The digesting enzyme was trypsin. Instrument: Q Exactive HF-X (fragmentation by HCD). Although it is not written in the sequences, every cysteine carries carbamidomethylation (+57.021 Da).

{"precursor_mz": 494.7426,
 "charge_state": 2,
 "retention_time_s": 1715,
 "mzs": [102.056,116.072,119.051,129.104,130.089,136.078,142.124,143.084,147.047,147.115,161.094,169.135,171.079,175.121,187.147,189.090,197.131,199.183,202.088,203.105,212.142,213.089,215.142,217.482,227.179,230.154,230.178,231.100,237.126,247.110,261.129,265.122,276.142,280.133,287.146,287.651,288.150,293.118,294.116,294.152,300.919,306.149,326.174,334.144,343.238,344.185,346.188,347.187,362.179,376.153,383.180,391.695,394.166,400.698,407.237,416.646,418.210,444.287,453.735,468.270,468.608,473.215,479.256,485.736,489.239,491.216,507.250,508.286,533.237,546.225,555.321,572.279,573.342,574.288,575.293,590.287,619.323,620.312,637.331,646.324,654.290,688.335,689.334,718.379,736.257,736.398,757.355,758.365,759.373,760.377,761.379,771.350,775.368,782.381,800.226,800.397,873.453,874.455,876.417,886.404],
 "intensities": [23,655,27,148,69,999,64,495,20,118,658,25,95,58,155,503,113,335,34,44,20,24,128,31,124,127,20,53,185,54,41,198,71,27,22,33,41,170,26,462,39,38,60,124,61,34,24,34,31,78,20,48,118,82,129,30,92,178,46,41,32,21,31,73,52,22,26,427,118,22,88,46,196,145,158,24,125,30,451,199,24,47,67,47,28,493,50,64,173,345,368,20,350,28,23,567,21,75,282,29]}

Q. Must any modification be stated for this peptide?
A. Yes, oxidation on M7.

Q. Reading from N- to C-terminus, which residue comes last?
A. Lysine, i.e. K.

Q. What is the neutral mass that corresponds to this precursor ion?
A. That works out to 987.471 Da: (m/z − 1.00728) × 2.

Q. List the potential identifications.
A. STYETIM(+15.99)K - 99%

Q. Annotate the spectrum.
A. 102.06 (Imm-E) | 129.10 (y1-H2O) | 130.09 (y1-NH3) | 136.08 (Imm-Y) | 147.12 (y1) | 161.09 (a2) | 171.08 (b2-H2O) | 189.09 (b2) | 230.15 (y2-CH4SO) | 276.14 (y2-H2O) | 294.15 (y2) | 326.17 (int. ETI-H2O) | 334.14 (b3-H2O) | 343.24 (y3-CH4SO) | 344.19 (int. ETI) | 362.18 (int. TIM(+15.99)) | 376.15 (int. TYE-H2O) | 391.70 (y6-H2O^2+) | 394.17 (int. TYE) | 400.70 (y6^2+) | 407.24 (y3) | 444.29 (y4-CH4SO) | 485.74 (prec-H2O^2+) | 507.25 (int. YETI) | 508.29 (y4) | 619.32 (y5-H2O) | 637.33 (y5) | 736.40 (y6-CH4SO) | 782.38 (y6-H2O) | 800.40 (y6)

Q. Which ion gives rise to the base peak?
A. The ion at m/z 136.078 is Imm-Y, corresponding to the immonium ion of tyrosine.

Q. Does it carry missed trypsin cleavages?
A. The peptide contains none.